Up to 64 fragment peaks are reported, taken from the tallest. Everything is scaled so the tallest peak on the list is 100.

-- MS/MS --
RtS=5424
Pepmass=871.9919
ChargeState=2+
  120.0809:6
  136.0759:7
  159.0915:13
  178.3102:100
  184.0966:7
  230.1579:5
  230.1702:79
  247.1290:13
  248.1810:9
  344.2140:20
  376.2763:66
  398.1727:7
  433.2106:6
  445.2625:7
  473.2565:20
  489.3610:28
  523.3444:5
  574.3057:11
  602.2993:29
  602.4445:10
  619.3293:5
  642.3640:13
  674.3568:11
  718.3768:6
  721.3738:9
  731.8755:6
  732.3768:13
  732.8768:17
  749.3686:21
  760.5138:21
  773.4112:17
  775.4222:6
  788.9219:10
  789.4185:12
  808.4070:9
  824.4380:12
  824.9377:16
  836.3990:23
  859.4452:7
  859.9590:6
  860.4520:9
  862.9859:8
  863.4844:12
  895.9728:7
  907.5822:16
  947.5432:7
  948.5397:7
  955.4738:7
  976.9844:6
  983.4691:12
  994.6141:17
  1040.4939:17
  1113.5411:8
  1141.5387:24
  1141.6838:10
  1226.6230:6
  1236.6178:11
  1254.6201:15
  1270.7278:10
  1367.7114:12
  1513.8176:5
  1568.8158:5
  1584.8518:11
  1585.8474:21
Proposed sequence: [TMT6plex]-NEEFSFGTIIK[TMT6plex] [almost certain, 99%]
Elemental formula: C75[13C]8H129N15[15N]2O23 | Backbone bonds with an ion: 10 of 10 | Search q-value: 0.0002 | Observed mass: 1741.969 Da | Order not fixed by the main ion series: none
Fragment matches:
m/z 230.17: whole tag
m/z 376.28: y1+
m/z 602.30: b3+
m/z 489.36: y2+
m/z 1141.54: b8+
m/z 836.40: b5+
m/z 760.51: y5+
m/z 749.37: b4+
m/z 473.26: b2+
m/z 344.21: b1+
m/z 1040.49: b7+
m/z 994.61: y7+
m/z 907.58: y6+
m/z 1254.62: b9+
m/z 983.47: b6+
m/z 863.48: precursor-NH3++
m/z 1367.71: b10+
m/z 574.31: a3+
m/z 1236.62: b9-H2O+
m/z 602.44: y3+
m/z 1270.73: y9+
m/z 1141.68: y8+
m/z 721.37: a4+
m/z 808.41: a5+
m/z 862.99: precursor-H2O++
m/z 1113.54: a8+
m/z 445.26: a2+
m/z 955.47: a6+
m/z 120.08: imm F
m/z 1226.62: a9+

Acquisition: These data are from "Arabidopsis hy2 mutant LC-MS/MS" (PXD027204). The sample originates from Arabidopsis thaliana. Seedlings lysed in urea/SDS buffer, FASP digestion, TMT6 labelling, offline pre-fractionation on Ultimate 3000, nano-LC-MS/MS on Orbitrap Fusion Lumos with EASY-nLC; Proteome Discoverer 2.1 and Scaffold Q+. The sample: strain: Col-4; material: seedlings; genotype: wild type; medium: half-strength Murashige and Skoog, 1% sucrose, agar; fraction: 5. Digestion of the proteins employed trypsin. Fragment spectra were generated by HCD and measured on Orbitrap Fusion Lumos.